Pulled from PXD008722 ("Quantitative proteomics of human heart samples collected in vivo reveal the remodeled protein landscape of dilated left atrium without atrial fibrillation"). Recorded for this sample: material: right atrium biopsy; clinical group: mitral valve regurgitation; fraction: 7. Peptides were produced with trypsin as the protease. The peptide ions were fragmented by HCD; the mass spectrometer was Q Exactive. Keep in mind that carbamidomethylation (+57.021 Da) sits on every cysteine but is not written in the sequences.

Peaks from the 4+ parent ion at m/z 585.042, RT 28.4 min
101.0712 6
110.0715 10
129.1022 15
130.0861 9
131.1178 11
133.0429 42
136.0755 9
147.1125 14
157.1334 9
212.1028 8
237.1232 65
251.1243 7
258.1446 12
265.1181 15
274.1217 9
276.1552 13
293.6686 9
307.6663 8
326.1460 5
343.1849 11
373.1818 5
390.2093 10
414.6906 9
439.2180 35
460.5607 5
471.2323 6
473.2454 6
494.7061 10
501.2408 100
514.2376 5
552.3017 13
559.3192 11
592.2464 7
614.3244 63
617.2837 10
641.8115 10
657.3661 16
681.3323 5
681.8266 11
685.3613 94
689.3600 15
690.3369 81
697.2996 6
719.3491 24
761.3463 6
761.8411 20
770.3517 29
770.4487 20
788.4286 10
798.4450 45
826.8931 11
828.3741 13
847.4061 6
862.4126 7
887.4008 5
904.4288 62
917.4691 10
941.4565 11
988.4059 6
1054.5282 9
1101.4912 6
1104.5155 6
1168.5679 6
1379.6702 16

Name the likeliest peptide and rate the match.
DRTQIAICPNNHEVHIYEK
ID confidence: 0.99

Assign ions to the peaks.
147.1125 is y1, 276.1552 is y2, 439.2180 is y3, 552.3017 is y4, 689.3600 is y5, 788.4286 is y6, 917.4691 is y7, 1054.5282 is y8, 1168.5679 is y9, 641.8115 is y10++, 1379.6702 is y11, 690.3369 is y11++, 460.5607 is y11+++, 770.3517 is y12++, 826.8931 is y13++, 862.4126 is y14++, 373.1818 is b3, 501.2408 is b4, 251.1243 is b4++, 614.3244 is b5, 307.6663 is b5++, 685.3613 is b6, 343.1849 is b6++, 798.4450 is b7, 129.1022 is y1-H2O, 130.0861 is y1-NH3, 258.1446 is y2-H2O, 681.3323 is y11-H2O++, 681.8266 is y11-NH3++, 761.3463 is y12-H2O++, 761.8411 is y12-NH3++, 941.4565 is b8-NH3, 471.2323 is b8-NH3++, 473.2454 is a4, 657.3661 is a6, 770.4487 is a7, 212.1028 is internal-PN, 274.1217 is internal-IC, 326.1460 is internal-PNN, 592.2464 is internal-PNNHE, 101.0712 is Imm-Q, 110.0715 is Imm-H, 133.0429 is Imm-C(cam), 136.0755 is Imm-Y

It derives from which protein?
Actin-related protein 2/3 complex subunit 1B (ARPC1B, O15143), residues 19 to 37.

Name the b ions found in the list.
b3, b4, b5, b6 and b7.